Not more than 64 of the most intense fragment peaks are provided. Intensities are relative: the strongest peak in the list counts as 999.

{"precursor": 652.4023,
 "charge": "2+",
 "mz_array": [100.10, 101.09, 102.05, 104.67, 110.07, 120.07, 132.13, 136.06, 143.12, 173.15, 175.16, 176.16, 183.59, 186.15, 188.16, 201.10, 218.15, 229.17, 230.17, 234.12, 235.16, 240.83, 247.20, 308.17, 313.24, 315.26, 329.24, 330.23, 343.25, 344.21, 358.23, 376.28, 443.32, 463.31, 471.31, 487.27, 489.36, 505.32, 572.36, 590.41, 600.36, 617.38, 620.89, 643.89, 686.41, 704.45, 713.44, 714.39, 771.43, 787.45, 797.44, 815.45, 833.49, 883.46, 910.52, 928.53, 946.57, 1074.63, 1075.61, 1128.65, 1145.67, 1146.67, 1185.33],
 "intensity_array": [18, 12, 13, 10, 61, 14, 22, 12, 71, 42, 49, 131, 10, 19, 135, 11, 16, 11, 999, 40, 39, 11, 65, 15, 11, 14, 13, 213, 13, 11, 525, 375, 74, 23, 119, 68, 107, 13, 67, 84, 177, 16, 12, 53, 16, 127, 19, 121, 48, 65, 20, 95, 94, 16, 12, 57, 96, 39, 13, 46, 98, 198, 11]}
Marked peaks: 230.17 intact tag, 330.23 a1, 344.21 y4-NH3++, 358.23 b1, 376.28 y1, 443.32 a2, 471.31 b2, 489.36 y2, 572.36 a3, 590.41 y3, 600.36 b3, 643.89 precursor-NH3++, 686.41 a4, 704.45 y4, 714.39 b4, 787.45 a5, 797.44 b5-H2O, 815.45 b5, 833.49 y5, 910.52 b6-H2O, 928.53 b6, 946.57 y6
Candidate: [TMT6plex]-QIENTLK[TMT6plex], 0.99
Modified residues: a TMT 6/10/11-plex tag on the N-terminus and a TMT 6/10/11-plex tag on K7; Molecular formula: C52[13C]8H104N12[15N]2O17; Bond coverage: 6 of 6; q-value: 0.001; Source protein: Laminin subunit alpha-2 (LAMA2, P24043); Residues: 1827-1833; Order not fixed by the main ion series: none

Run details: The sample derives from Homo sapiens. Sample conditions: material: secretome (cell culture supernatant). Digestion was done with trypsin. Acquisition instrument: Q Exactive.